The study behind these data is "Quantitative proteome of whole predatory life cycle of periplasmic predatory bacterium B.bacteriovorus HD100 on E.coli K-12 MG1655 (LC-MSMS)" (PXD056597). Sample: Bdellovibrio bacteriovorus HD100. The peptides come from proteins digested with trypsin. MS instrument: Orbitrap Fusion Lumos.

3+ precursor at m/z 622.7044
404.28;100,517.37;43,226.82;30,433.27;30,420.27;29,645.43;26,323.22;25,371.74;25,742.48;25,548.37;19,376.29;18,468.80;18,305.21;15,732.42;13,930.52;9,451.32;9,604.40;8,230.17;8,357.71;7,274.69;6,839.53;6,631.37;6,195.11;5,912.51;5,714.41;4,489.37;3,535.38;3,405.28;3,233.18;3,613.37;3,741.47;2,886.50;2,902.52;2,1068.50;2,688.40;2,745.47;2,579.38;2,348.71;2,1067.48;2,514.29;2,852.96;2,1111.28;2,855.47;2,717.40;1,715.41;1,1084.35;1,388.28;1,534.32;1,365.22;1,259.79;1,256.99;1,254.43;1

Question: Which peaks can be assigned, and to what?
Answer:
195.11: int(PP)
274.69: y2²⁺
305.21: cleaved tag
323.22: y3²⁺
371.74: y4²⁺
405.28: a1
420.27: y5²⁺
433.27: b1
451.32: y1
468.80: y6²⁺
548.37: y2
613.37: b3-H2O
631.37: b3
645.43: y3
714.41: b4-H2O
732.42: b4
742.48: y4
839.53: y5
902.52: a6
912.51: b6-H2O
930.52: b6

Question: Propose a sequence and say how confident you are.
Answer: {"(+304.21)-QPTTPTPPPPPK(+304.21)": 0.99}

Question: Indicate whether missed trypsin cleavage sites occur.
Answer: No site was missed.

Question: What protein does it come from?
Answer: Uncharacterized protein (Bd3702, Q6MH56), residues 93 to 104.

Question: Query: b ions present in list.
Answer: b1, b3, b4 and b6.

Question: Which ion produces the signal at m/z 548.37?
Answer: At m/z 548.37: y2, corresponding to the last 2 residues (PK), charge 1+.